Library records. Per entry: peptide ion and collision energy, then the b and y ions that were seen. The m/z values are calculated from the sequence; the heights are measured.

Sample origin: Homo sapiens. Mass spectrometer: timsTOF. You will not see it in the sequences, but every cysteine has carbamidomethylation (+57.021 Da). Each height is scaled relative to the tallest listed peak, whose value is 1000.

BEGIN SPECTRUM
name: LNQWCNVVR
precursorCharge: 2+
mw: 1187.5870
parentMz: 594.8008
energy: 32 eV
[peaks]
1) 228.1343:75 "b2"
2) 274.1874:125 "y2"
3) 356.1928:207 "b3"
4) 373.2558:132 "y3"
5) 487.2987:430 "y4"
6) 542.2722:135 "b4"
7) 647.3293:1000 "y5"
8) 816.3458:40 "b6"
9) 833.4087:547 "y6"
10) 915.4141:93 "b7"
11) 961.4672:165 "y7"
12) 1014.4825:147 "b8"
13) 1075.5101:128 "y8"
END SPECTRUM

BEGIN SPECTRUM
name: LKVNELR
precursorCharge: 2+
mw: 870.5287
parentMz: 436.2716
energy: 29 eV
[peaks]
1) 242.1863:141 "b2"
2) 288.2030:189 "y2"
3) 341.2547:132 "b3"
4) 417.2456:198 "y3"
5) 531.2885:302 "y4"
6) 584.3402:118 "b5"
7) 630.3569:1000 "y5"
8) 758.4519:264 "y6"
END SPECTRUM

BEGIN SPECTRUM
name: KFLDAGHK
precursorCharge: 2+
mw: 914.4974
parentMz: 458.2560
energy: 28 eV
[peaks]
1) 276.1707:167 "b2"
2) 284.1717:302 "y2"
3) 341.1932:202 "y3"
4) 389.2547:104 "b3"
5) 412.2303:206 "y4"
6) 504.2816:304 "b4"
7) 527.2573:338 "y5"
8) 575.3188:212 "b5"
9) 632.3402:163 "b6"
10) 640.3413:731 "y6"
11) 769.3992:343 "b7"
12) 787.4097:1000 "y7"
END SPECTRUM

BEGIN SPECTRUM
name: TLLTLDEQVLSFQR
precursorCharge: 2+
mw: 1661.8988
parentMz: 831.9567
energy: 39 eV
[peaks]
1) 215.1390:161 "b2"
2) 303.1775:349 "y2"
3) 328.2231:1000 "b3"
4) 429.2708:228 "b4"
5) 450.2459:238 "y3"
6) 537.2780:841 "y4"
7) 542.3548:164 "b5"
8) 650.3621:653 "y5"
9) 657.3818:214 "b6"
10) 749.4304:330 "y6"
11) 786.4244:100 "b7"
12) 877.4890:511 "y7"
13) 914.4829:233 "b8"
14) 1006.5316:135 "y8"
15) 1013.5513:128 "b9"
16) 1121.5586:468 "y9"
17) 1126.6354:181 "b10"
18) 1213.6675:143 "b11"
19) 1234.6426:242 "y10"
20) 1335.6903:214 "y11"
21) 1448.7744:150 "y12"
22) 1488.7944:100 "b13"
END SPECTRUM

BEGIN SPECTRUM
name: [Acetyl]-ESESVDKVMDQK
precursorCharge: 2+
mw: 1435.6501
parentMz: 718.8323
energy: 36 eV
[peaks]
1) 275.1714:257 "y2"
2) 388.1350:243 "b3"
3) 390.1983:374 "y3"
4) 475.1671:277 "b4"
5) 521.2388:947 "y4"
6) 620.3073:155 "y5"
7) 748.4022:345 "y6"
8) 863.4291:1000 "y7"
9) 916.4258:495 "b8"
10) 1047.4663:456 "b9"
11) 1049.5295:151 "y9"
12) 1162.4933:612 "b10"
13) 1178.5721:141 "y10"
14) 1290.5519:189 "b11"
END SPECTRUM

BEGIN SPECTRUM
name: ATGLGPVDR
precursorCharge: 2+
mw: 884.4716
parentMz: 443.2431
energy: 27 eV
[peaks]
1) 230.1135:119 "b3"
2) 343.1976:138 "b4"
3) 389.2143:201 "y3"
4) 400.2191:60 "b5"
5) 486.2671:313 "y4"
6) 543.2885:1000 "y5"
7) 656.3726:107 "y6"
8) 713.3940:728 "y7"
9) 814.4418:89 "y8"
END SPECTRUM

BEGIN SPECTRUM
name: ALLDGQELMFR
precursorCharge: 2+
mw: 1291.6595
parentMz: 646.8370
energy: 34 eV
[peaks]
1) 298.2125:674 "b3"
2) 453.2278:899 "y3"
3) 470.2609:978 "b5"
4) 566.3119:1000 "y4"
5) 695.3545:843 "y5"
6) 727.3621:708 "b7"
7) 823.4131:607 "y6"
8) 880.4346:652 "y7"
9) 995.4615:730 "y8"
10) 1108.5455:629 "y9"
END SPECTRUM

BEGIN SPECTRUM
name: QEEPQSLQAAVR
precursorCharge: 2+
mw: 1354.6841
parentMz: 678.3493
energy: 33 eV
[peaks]
1) 258.1085:569 "b2"
2) 345.2245:823 "y3"
3) 387.1510:1000 "b3"
4) 416.2616:800 "y4"
5) 544.3202:700 "y5"
6) 657.4042:885 "y6"
7) 744.4363:723 "y7"
8) 812.3785:362 "b7"
9) 872.4948:539 "y8"
10) 969.5476:315 "y9"
11) 1082.5112:354 "b10"
12) 1098.5902:415 "y10"
13) 1181.5797:485 "b11"
END SPECTRUM

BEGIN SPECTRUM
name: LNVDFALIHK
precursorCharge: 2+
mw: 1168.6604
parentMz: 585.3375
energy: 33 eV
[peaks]
1) 228.1343:305 "b2"
2) 284.1717:1000 "y2"
3) 327.2027:213 "b3"
4) 397.2558:232 "y3"
5) 442.2296:379 "b4"
6) 510.3398:392 "y4"
7) 581.3770:406 "y5"
8) 589.2980:150 "b5"
9) 660.3351:651 "b6"
10) 728.4454:436 "y6"
11) 773.4192:311 "b7"
12) 843.4723:501 "y7"
13) 942.5407:564 "y8"
14) 1023.5622:136 "b9"
15) 1056.5836:134 "y9"
END SPECTRUM

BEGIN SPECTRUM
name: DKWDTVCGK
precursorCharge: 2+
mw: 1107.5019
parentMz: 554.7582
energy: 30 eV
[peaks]
1) 364.1649:739 "y3"
2) 430.2085:188 "b3"
3) 463.2333:185 "y4"
4) 545.2354:635 "b4"
5) 564.2810:252 "y5"
6) 646.2831:261 "b5"
7) 679.3080:1000 "y6"
8) 745.3515:228 "b6"
9) 865.3873:687 "y7"
10) 905.3822:350 "b7"
END SPECTRUM

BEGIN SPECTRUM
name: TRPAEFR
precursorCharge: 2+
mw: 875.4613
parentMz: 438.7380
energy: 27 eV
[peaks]
1) 258.1561:866 "b2"
2) 322.1874:604 "y2"
3) 426.2459:846 "b4"
4) 451.2299:329 "y3"
5) 522.2671:436 "y4"
6) 555.2885:960 "b5"
7) 619.3198:1000 "y5"
8) 702.3569:926 "b6"
9) 775.4210:543 "y6"
END SPECTRUM